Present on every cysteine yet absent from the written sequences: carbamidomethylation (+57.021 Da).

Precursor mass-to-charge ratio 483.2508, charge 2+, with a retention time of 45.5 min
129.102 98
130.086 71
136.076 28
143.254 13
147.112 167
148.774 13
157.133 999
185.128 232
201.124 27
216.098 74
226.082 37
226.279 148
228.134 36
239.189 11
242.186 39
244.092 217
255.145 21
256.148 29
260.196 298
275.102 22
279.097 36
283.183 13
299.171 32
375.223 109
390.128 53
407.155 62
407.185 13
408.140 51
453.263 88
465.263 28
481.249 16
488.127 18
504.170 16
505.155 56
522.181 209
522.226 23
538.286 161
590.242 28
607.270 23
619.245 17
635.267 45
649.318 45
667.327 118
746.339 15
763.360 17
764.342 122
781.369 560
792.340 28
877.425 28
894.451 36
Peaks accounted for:
  147.112 y1 +K
  260.196 y2 +I
  375.223 y3 +D
  538.286 y4 +Y
  667.327 y5 +E
  781.369 y6 +N
  894.451 y7 +L
  185.128 b2 +AL
  299.171 b3 +N
  129.102 y1-H2O
  130.086 y1-NH3
  242.186 y2-H2O
  649.318 y5-H2O
  763.360 y6-H2O
  764.342 y6-NH3
  877.425 y7-NH3
  157.133 a2
  216.098 int. NE-CO
  226.082 int. NE-H2O
  228.134 int. LN
  244.092 int. NE
  279.097 int. YD
  390.128 int. EYD-H2O
  407.155 int. NEY
  408.140 int. EYD
  522.181 int. NEYD
  136.076 imm. Y
Candidate sequences:
  ALNEYDIK: firm
Monoisotopic mass: 964.4866 Da | Precursor mass error: +0.5 ppm | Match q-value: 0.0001 | Protein: Eukaryotic translation initiation factor 3 subunit 7 (CHLRE_05g242300v5, A0A2K3DSI2) | Position in protein: 388-395 | Neutral mass: 964.487 Da | Residues whose order the peaks leave open: none

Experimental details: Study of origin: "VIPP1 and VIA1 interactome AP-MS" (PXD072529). Species listed for the study: Synechocystis sp. PCC 6803 and Chlamydomonas reinhardtii. Recorded for this sample: extract: co-immunoprecipitation eluate, in-gel trypsin digest. Digest: trypsin. The data were collected using HCD fragmentation.